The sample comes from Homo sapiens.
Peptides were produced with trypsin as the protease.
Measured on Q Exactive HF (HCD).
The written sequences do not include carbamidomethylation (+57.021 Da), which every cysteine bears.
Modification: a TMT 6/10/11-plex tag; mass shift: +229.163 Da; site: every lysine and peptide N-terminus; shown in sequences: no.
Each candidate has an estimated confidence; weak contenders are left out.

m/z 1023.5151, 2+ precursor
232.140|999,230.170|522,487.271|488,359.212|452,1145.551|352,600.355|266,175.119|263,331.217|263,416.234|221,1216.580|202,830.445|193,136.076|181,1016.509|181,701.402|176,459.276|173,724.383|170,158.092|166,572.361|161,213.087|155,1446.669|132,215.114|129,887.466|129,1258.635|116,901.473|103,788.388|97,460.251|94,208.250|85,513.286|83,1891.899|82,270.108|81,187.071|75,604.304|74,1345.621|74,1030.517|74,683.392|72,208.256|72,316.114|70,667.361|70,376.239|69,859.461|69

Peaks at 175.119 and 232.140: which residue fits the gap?
The gap amounts to 57.021; the matching residue is glycine (G) at residue mass 57.021.

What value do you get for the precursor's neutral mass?
First m/z − 1.00728, then × 2: 2045.016 Da.

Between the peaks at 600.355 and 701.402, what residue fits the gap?
Observed 101.047, residue mass 101.048, matched to threonine (T).

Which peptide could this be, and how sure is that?
#1 EQLTEGEEIAQEIDGR	0.99

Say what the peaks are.
158.092 -> y1-NH3, 175.119 -> y1, 187.071 -> EG internal, 215.114 -> y2-NH3, 230.170 -> intact tag, 232.140 -> y2, 316.114 -> EGE internal, 331.217 -> a1, 359.212 -> b1, 459.276 -> a2, 460.251 -> y4, 487.271 -> b2, 572.361 -> a3, 600.355 -> b3, 683.392 -> b4-H2O, 701.402 -> b4, 788.388 -> y7, 830.445 -> b5, 887.466 -> b6, 901.473 -> y8, 1016.509 -> b7, 1030.517 -> y9, 1145.551 -> b8, 1216.580 -> y11, 1258.635 -> b9, 1345.621 -> y12, 1446.669 -> y13